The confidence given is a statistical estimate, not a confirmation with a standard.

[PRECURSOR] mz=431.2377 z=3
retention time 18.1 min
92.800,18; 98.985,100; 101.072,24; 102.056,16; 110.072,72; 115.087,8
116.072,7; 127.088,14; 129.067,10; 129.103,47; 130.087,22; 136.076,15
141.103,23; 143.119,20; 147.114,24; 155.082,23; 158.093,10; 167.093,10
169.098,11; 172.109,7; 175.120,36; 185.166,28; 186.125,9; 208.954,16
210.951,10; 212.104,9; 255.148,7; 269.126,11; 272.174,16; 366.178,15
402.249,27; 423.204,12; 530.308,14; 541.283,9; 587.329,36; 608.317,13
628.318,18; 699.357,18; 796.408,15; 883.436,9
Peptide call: no peptide assigned
Observed mass: 1290.691 Da

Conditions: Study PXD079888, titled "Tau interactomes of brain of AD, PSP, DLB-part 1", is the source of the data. Biological source: Homo sapiens. Cleavage enzyme: trypsin. Instrument and fragmentation method: Q Exactive, HCD.